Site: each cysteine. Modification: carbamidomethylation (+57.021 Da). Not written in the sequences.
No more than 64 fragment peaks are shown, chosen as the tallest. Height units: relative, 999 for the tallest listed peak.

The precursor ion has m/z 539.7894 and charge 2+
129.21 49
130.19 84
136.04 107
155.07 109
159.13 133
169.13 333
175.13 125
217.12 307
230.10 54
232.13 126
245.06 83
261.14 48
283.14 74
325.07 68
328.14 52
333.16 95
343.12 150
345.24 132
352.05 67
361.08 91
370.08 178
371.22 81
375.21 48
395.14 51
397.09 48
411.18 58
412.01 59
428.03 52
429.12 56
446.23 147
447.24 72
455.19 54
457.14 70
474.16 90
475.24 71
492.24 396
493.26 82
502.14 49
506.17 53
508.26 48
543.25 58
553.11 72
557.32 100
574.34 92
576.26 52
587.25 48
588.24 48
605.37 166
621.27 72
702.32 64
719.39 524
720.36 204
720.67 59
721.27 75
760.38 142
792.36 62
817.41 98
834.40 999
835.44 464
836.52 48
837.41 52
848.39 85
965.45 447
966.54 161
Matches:
1. IMDNLFLGR, probability 0.99
Mods: none
Formula: C48H79N13O13S
Mass error: +0.1 ppm
Share of listed intensity explained: 60%
Cleavages seen: 8 of 8
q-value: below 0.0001
Measured neutral mass: 1077.564 Da
Order taken from the database: none
Fragment matches: y7 834.40, y6 719.39, y7 isotope 835.44, y8 965.45, y4 492.24, a2 217.12, y6 isotope 720.36, y5 605.37, y8 isotope 966.54, b3-NH3 343.12, a4 446.23, y3 345.24, y2 232.13, y1 175.13, y7-NH3 817.41, b4 474.16, b2 245.06, y4 isotope 493.26, b4-NH3 457.14, y6-NH3 702.32, y3-NH3 328.14, y5-NH3 588.24, b5 587.25

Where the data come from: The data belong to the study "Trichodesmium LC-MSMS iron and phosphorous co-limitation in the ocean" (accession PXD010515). Derived from Trichodesmium erythraeum IMS101. Recorded for this sample: strain: IMS101. The digestion used trypsin. Spectra from Orbitrap Fusion. Expect fragment mass errors of up to 0.5 m/z.